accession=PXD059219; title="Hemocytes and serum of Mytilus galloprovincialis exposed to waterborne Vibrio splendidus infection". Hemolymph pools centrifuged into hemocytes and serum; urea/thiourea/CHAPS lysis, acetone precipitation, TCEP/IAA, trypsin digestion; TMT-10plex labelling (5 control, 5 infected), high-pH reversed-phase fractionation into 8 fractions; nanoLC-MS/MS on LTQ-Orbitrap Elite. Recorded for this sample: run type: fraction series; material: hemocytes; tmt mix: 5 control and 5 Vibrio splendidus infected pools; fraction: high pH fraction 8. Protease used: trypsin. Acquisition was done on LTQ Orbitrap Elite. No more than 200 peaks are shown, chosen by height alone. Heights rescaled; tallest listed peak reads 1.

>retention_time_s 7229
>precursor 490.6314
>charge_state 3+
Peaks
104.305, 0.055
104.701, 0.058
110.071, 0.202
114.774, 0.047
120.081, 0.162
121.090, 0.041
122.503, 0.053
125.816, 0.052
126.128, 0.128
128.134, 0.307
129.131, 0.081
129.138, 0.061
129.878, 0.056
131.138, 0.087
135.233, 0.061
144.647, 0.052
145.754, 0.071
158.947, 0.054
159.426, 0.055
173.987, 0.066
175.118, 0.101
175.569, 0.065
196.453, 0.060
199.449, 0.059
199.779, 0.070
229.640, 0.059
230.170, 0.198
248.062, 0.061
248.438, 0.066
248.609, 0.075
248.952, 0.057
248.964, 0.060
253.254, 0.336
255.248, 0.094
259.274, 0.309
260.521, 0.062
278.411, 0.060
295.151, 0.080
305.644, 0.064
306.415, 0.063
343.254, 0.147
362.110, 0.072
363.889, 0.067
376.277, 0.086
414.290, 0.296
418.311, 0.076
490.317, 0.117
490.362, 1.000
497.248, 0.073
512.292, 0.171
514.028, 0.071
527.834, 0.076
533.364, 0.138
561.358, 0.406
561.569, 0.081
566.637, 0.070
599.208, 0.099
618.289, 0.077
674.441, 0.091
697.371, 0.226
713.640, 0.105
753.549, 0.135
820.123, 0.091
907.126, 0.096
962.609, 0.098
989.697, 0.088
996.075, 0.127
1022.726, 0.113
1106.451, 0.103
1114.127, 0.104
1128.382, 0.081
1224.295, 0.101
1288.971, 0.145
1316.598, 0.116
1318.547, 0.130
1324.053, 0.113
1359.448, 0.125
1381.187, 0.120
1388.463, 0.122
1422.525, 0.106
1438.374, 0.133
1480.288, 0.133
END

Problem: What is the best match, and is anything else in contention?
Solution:
  [+229.1629]-LAFLVGQSIHR (confidence 0.99)

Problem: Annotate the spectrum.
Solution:
imm. H 110.071
imm. F 120.081
reporter ion 126.128
reporter ion 128.134
reporter ion 129.131
reporter ion 129.138
reporter ion 131.138
y1 175.118
cleaved tag 230.170
y2-NH3 295.151
b1 343.254
b2 414.290
y4 512.292
a3 533.364
b3 561.358
b4 674.441
y6 697.371

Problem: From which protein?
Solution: Aubergine (MGAL_10B073040, A0A8B6G8F3), residues 908 to 918 (other genes whose proteins hold it: 2).

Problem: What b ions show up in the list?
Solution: b1, b2, b3 and b4.

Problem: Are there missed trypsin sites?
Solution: None present.

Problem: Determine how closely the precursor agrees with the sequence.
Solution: Error +0.4 ppm vs. calculated m/z 490.6312.